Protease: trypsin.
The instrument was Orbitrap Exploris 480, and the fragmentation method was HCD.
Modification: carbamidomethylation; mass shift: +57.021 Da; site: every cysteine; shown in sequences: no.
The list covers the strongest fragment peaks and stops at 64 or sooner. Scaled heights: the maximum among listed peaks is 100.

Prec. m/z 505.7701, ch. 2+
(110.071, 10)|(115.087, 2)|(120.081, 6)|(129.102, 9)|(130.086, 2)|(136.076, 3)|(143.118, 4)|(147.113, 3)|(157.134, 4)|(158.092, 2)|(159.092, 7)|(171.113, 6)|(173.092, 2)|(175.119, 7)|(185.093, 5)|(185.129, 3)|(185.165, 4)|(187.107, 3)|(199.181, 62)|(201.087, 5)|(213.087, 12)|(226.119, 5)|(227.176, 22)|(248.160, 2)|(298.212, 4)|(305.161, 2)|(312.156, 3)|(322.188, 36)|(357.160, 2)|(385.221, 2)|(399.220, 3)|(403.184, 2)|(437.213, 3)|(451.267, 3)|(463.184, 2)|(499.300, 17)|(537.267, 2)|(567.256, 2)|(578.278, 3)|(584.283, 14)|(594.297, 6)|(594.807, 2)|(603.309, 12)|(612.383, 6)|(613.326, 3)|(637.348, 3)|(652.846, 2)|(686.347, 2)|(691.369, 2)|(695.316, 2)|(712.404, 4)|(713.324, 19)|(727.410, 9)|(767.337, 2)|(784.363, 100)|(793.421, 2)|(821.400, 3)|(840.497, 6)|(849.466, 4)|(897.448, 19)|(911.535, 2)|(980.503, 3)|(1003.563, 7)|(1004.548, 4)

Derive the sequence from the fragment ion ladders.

Precursor record: m/z 505.7701 | charge 2+ | neutral mass 1009.526 Da.

From the C-terminus, the y series, with water plus one proton (19.018) as its origin:
y1 175.119: +156.101 = R
y2 322.188: +147.069 = F
y3 437.213: +115.025 = D
y4 584.283: +147.070 = F
y5 713.324: +129.041 = E
y6 784.363: +71.039 = A
y7 897.448: +113.085 = L/I
What remains between the final y ion and the whole peptide (MH+)? 113.08 = L/I

b series, read from the N-terminus, beginning at a proton (1.007):
b2 227.176: +226.169 = tentatively L/I + L/I
b3 298.212: +71.036 = A

Sequence matched: LLAEFDFR (theoretical mass 1009.523 Da). The mass differences alone cannot distinguish L from I.

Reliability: 0.99
Annotated peaks: 175.119 [y1], 322.188 [y2], 437.213 [y3], 584.283 [y4], 713.324 [y5], 784.363 [y6], 897.448 [y7], 227.176 [b2], 298.212 [b3], 158.092 [y1-NH3], 305.161 [y2-NH3], 567.256 [y4-NH3], 695.316 [y5-H2O], 767.337 [y6-NH3], 199.181 [a2], 157.134 [internal LA-CO], 173.092 [internal AE-CO], 185.129 [internal LA], 201.087 [internal AE], 463.184 [internal AEFD], 120.081 [imm(F)]